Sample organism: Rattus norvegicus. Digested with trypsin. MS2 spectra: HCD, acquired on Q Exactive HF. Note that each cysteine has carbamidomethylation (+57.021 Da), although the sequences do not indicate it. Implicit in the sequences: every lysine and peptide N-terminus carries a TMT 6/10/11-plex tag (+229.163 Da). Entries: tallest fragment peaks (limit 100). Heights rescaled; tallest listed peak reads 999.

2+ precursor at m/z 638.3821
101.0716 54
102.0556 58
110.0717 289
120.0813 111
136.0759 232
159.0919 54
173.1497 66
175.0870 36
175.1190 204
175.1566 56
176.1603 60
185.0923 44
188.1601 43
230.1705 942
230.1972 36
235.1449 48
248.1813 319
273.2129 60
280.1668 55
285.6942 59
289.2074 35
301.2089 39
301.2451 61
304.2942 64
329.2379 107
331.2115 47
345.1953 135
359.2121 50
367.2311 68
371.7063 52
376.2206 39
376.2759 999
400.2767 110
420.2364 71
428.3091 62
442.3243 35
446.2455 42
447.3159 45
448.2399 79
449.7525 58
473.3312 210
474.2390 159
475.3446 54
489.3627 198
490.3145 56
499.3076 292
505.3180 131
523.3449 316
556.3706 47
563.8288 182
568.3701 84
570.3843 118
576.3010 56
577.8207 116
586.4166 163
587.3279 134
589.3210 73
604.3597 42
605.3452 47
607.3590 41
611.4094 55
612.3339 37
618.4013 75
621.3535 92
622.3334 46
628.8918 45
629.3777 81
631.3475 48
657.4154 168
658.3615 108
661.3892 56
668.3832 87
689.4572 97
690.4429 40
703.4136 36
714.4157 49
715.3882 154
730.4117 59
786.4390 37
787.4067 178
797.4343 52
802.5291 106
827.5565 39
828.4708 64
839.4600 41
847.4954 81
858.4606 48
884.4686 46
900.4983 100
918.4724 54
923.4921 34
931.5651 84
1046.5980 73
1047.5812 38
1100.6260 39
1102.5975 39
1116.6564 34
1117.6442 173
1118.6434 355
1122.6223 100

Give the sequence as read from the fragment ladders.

A neutral mass of 1274.750 Da follows from the precursor at m/z 638.3821 with charge 2+.

With water plus a proton (19.018) as the starting point, the y ladder from the C-terminus reads:
y1 376.2759: +357.2581 = K(+229.16)
y2 489.3627: +113.0868 = L/I
y3 618.4013: +129.0386 = E
y5 802.5291: +184.1278 = perhaps A + L/I (order unknown)
y6 931.5651: +129.0360 = E
The last y ion falls 344.19 short of MH+, which corresponds to D with the terminal +229.16

b ladder from the N-terminus, baseline proton = 1.007:
b1 345.1953: +344.1880 = D with the terminal +229.16
b2 474.2390: +129.0437 = E
b3 587.3279: +113.0889 = L/I
b4 658.3615: +71.0336 = A
b5 787.4067: +129.0452 = E
b6 900.4983: +113.0916 = L/I
(MH+ - H2O) less the final b ion: 357.25 = K(+229.16)

Matched to DELAELK, 1274.749 Da calc. Note that the steps do not separate L from I.

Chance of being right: 0.98
Fragment matches: imm E at 102.06, cleaved tag at 230.17, b1 at 345.20, y1 at 376.28, a2 at 446.25, b2 at 474.24, y2 at 489.36, b3 at 587.33, y3 at 618.40, p-H2O++ at 629.38, b4 at 658.36, b5 at 787.41, y5 at 802.53, b6 at 900.50, y6 at 931.57